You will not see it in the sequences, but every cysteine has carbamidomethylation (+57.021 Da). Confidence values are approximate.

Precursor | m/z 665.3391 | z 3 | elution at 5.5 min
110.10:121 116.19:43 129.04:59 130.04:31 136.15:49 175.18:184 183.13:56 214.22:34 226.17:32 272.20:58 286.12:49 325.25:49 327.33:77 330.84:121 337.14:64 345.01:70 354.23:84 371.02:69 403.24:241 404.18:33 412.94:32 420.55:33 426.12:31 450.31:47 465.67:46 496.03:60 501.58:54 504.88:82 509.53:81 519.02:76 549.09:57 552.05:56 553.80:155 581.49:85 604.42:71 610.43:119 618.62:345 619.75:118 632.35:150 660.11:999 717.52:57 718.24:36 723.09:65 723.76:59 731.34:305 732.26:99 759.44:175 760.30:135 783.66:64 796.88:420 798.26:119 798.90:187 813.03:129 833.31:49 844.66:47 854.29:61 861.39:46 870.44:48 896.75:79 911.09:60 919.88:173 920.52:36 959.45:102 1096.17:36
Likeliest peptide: RMDERPIHAEPQYPVR
Est. probability: 99%
PTMs: none
Molecular formula: C86H136N28O25S
Calculated monoisotopic mass: 1992.9952 Da
Precursor error: +0.1 ppm
Share of listed intensity explained: 37%
Bonds covered: 8 of 15
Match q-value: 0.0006
Neutral mass: 1992.995 Da
Order taken from the database: M2-D3, E4-I7, P11-Q12, Y13-V15
Ion assignments: 110.10 = imm. H, 136.15 = imm. Y, 175.18 = y1, 354.23 = y3-NH3, 403.24 = b3, 404.18 = b3 isotope, 509.53 = b8-H2O 2+, 549.09 = y9 2+, 553.80 = b9 2+, 618.62 = b10 2+, 731.34 = b12 2+, 759.44 = y6, 796.88 = y13 2+, 919.88 = y15 2+, 959.45 = y8

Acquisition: For digestion, trypsin was used. The mass spectrometer was Orbitrap Fusion Lumos. Fragments were measured at unit resolution, so match them within 0.5 m/z.